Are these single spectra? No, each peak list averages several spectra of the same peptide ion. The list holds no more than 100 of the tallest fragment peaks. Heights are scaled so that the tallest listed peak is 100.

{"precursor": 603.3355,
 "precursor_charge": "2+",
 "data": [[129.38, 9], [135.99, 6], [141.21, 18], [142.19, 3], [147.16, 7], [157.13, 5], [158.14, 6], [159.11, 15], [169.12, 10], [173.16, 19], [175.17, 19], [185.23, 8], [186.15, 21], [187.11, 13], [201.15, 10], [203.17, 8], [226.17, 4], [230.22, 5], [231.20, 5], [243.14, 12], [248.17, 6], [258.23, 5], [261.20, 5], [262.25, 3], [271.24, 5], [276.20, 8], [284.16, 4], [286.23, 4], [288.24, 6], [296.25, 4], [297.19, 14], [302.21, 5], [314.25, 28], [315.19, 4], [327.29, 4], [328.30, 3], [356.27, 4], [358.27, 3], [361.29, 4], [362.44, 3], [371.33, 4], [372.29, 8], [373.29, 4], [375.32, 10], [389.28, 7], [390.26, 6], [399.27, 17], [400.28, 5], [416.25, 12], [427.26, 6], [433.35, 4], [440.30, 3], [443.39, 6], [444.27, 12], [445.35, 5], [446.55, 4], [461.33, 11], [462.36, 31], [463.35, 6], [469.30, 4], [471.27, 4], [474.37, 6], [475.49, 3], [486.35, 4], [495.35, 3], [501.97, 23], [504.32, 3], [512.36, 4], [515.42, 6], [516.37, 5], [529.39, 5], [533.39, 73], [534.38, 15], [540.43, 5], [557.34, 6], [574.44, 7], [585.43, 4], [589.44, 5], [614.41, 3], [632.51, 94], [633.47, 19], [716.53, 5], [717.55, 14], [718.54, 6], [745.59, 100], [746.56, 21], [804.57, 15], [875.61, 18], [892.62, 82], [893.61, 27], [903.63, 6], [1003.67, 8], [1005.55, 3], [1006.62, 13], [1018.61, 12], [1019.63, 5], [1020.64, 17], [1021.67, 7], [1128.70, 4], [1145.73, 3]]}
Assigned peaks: 175.17 y1 +R, 288.24 y2 +I, 375.32 y3 +S, 462.36 y4 +S, 533.39 y5 +A, 632.51 y6 +V, 745.59 y7 +L, 892.62 y8 +F, 1020.64 y9 +Q, 186.15 b2 +AN, 314.25 b3 +Q, 461.33 b4 +F, 574.44 b5 +L, 271.24 y2-NH3, 358.27 y3-NH3, 515.42 y5-H2O, 614.41 y6-H2O, 875.61 y8-NH3, 501.97 y9-H2O²⁺, 169.12 b2-NH3, 296.25 b3-H2O, 297.19 b3-NH3, 444.27 b4-NH3, 557.34 b5-NH3, 286.23 a3, 433.35 a4, 716.53 a7, 1003.67 y9-NH3 or a10, 463.35 y4+i, 534.38 y5+i, 633.47 y6+i, 746.56 y7+i, 893.61 y8+i, 1021.67 y9+i
Ranked matches:
1. ANQFLVASSIR, probability 99%
Modified residues: none; Formula: C53H88N16O16; Explained intensity: 62%; Bond coverage: 9 of 10; Order taken from the database: A1-N2

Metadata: The sample originates from Zea mays. For these spectra the fragmentation method was HCD. Fragment masses are of low resolution, good to about 0.5 m/z.